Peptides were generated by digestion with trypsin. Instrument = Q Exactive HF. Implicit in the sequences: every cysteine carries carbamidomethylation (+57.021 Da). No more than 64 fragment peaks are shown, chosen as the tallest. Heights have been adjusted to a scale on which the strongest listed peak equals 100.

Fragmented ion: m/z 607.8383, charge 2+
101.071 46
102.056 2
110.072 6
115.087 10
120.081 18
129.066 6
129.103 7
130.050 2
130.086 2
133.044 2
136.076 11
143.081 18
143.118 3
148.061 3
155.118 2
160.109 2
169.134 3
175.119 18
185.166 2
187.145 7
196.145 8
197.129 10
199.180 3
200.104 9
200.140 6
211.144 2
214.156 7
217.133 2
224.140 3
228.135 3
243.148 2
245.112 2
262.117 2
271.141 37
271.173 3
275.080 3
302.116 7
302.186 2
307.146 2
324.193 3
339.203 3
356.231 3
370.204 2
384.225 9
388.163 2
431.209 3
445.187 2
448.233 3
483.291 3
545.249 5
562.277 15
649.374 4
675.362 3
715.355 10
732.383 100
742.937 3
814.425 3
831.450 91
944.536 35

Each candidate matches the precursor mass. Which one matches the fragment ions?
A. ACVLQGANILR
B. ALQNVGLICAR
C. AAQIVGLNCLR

Answer: C

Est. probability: 0.99
Ions assigned:
| m/z | ion |
|---|---|
| 175.119 | y1 |
| 448.233 | y3 |
| 562.277 | y4 |
| 675.362 | y5 |
| 732.383 | y6 |
| 831.450 | y7 |
| 944.536 | y8 |
| 143.081 | b2 |
| 271.141 | b3 |
| 384.225 | b4 |
| 483.291 | b5 |
| 431.209 | y3-NH3 |
| 545.249 | y4-NH3 |
| 715.355 | y6-NH3 |
| 814.425 | y7-NH3 |
| 115.087 | a2 |
| 243.148 | a3 |
| 356.231 | a4 |
| 200.104 | int. AQ |
| 200.140 | int. LN-CO |
| 228.135 | int. LN |
| 275.080 | int. NC |
| 388.163 | int. LNC |
| 445.187 | int. GLNC |
| 101.071 | immonium Q |
| 133.044 | immonium C(cam) |